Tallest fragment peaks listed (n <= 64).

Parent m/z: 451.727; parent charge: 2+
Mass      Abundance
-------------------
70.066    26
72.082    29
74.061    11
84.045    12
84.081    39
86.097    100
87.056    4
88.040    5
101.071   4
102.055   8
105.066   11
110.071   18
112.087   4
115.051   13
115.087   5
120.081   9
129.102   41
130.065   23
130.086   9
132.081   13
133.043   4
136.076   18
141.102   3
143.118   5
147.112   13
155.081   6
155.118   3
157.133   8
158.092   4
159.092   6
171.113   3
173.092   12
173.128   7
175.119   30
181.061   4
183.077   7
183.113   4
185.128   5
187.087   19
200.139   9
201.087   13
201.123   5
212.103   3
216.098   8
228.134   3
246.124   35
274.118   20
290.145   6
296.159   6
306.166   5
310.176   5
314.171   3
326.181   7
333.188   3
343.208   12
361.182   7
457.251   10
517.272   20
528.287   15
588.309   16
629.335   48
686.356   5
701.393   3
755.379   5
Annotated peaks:
y1 175.119
y3 343.208
y4 457.251
y5 528.287
y6 629.335
b2 274.118
y1-NH3 158.092
y3-NH3 326.181
y6-H2O++ 306.166
a2 246.124
Imm-P 70.066
Imm-T 74.061
Imm-N 87.056
Imm-R-NH3 112.087
Imm-W 159.092
Top hit: SWTANPAR
Estimated confidence: 0.99
Competing matches: none close
Modifications: none; Calculated mass: 901.4406 Da; Backbone bonds with an ion: 5 of 7; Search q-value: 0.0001; Observed mass: 901.439 Da

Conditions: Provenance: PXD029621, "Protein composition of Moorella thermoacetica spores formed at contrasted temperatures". The material is from Moorella thermoacetica ATCC 39073. The sample: strain: ATCC 39073; material: spores; treatment: sporulation at 55 °C; medium: meat liver agar; extract: total spore protein extract. Proteolytic enzyme: trypsin. Spectra were recorded on Exactive Plus using HCD fragmentation.